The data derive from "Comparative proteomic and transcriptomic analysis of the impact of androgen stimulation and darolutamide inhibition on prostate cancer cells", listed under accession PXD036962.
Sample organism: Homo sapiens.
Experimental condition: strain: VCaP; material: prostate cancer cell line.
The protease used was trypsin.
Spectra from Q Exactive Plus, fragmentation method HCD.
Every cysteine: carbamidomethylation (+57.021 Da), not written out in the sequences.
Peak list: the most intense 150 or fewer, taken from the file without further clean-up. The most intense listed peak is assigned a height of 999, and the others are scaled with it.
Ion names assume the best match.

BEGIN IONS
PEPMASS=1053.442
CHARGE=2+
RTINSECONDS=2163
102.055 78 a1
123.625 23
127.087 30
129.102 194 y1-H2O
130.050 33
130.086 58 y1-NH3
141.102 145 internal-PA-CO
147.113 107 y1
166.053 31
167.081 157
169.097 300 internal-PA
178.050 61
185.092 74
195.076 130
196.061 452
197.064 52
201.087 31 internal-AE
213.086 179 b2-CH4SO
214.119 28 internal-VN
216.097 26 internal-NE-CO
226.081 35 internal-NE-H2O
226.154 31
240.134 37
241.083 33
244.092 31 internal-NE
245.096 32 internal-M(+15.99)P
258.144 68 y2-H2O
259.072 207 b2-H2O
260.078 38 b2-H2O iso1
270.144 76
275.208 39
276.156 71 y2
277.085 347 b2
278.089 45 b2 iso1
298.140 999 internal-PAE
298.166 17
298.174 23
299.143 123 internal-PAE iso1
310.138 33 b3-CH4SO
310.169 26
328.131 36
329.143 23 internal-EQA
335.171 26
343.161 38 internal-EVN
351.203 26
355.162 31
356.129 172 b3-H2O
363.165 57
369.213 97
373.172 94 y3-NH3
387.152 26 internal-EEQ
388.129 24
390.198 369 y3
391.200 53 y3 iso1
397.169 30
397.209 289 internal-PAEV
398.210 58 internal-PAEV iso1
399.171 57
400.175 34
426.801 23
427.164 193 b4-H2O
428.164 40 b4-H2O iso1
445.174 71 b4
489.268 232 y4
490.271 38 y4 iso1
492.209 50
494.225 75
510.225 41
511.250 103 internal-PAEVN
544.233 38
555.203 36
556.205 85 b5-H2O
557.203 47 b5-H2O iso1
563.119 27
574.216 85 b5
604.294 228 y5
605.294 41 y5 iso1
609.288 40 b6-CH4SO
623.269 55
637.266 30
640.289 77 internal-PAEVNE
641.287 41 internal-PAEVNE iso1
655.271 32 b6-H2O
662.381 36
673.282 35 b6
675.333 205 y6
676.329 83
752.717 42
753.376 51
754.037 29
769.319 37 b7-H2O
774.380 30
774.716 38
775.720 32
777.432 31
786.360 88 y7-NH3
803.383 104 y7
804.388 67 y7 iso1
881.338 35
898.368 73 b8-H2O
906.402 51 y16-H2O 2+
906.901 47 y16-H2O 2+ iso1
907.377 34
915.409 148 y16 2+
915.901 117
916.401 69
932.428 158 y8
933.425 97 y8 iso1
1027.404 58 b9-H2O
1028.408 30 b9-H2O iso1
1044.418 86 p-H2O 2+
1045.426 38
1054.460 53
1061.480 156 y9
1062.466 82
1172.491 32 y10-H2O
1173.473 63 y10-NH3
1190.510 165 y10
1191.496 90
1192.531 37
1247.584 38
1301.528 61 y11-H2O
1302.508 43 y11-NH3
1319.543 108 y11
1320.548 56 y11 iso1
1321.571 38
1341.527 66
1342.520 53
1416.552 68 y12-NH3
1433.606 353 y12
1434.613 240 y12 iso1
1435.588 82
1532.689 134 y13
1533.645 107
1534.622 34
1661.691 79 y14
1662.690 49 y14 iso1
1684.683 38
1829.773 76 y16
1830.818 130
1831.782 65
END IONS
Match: EM(+15.99)PAEVNEEEEQADVNEK
P(correct): 99%
Close rivals: n/a
Formula: C84H132N22O39S; Explained intensity: 70%; Bond coverage: 15 of 17; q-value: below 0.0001; Taxon: Homo sapiens; Measured neutral mass: 2104.869 Da; Stretches of unproven order: E1-M2, P3-A4